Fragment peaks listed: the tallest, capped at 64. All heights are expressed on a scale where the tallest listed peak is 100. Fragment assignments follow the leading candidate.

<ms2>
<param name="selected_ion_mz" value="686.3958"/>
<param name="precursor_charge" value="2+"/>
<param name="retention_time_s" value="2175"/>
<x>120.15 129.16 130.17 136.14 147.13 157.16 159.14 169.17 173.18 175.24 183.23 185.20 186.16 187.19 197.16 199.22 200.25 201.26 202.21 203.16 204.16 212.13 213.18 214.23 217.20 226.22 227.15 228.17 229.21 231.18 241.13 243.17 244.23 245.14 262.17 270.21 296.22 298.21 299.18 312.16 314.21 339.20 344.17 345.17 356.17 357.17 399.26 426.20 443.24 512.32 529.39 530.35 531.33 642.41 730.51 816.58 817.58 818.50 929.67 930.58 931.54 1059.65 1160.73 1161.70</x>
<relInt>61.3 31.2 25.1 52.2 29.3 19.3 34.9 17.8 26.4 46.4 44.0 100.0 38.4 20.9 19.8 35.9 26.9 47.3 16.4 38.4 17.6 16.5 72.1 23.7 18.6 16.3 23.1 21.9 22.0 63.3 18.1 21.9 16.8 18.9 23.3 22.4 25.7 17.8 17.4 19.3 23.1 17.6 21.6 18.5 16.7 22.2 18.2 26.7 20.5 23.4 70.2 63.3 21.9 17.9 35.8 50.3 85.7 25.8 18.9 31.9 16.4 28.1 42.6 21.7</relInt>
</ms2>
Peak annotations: y1 +R = 175.24, y2 +S = 262.17, y5 +PGI = 529.39, y6 +I = 642.41, y8 +SS = 816.58, y9 +I = 929.67, b2 +LV = 213.18, b3 +T = 314.21, b4 +E = 443.24, b7 +ISS = 730.51, y1-H2O = 157.16, b3-H2O = 296.22, a2 = 185.20
Peptide: LVTEISSIPGISR
Confidence in the match: 99%
Close rivals: none found
Molecular formula: C60H106N16O20 | Bonds covered: 8 of 12 | Source protein: GMP synthase (glutamine-hydrolyzing) (409846, A0A7M7R5P8) | Protein's organism: Apis mellifera | Residues whose order the peaks leave open: L1-V2, P9-I11

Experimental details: The sample derives from Apis mellifera. Digested with trypsin. Fragmentation by HCD; spectra measured on Orbitrap Exploris 240. Low-resolution MS/MS; allow 0.5 m/z on fragment masses.